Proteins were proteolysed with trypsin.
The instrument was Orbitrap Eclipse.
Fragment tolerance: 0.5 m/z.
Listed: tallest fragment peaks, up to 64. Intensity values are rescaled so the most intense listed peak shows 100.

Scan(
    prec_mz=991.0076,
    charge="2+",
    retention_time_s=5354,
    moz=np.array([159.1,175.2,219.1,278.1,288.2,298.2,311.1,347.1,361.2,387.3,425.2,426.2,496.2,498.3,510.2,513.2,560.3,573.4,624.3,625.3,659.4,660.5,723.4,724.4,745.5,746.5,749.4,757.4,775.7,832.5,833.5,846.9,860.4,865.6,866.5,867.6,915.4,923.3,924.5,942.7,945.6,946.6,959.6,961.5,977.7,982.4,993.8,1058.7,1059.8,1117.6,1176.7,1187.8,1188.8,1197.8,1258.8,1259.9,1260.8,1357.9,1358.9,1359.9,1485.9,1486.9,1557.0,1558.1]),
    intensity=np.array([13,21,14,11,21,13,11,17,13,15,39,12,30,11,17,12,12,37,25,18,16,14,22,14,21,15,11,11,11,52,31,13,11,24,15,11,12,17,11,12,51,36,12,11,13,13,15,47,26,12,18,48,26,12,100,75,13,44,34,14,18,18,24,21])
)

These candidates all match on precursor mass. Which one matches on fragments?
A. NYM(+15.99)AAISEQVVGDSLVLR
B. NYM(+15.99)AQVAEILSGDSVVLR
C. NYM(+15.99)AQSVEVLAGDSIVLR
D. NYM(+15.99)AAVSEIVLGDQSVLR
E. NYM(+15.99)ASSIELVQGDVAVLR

NYM(+15.99)AQVAEILSGDSVVLR, choice B. Per candidate, the matched b and y ions number 8 for A, 19 for B, 10 for C, 8 for D and 8 for E.

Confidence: 99%
Fragment assignments: {"1258.8": "y12", "1259.9": "y12 M+1", "832.5": "y8", "945.6": "y9", "1187.8": "y11", "1058.7": "y10", "1357.9": "y13", "425.2": "b3", "573.4": "y5", "946.6": "y9 M+1", "1358.9": "y13 M+1", "833.5": "y8 M+1", "496.2": "b4", "1188.8": "y11 M+1", "1059.8": "y10 M+1", "624.3": "b5", "1557.0": "y15", "723.4": "b6", "288.2": "y2", "1558.1": "y15 M+1", "175.2": "y1", "745.5": "y7", "1485.9": "y14", "1486.9": "y14 M+1", "387.3": "y3", "982.4": "p-H2O++", "426.2": "b3 M+1", "278.1": "b2"}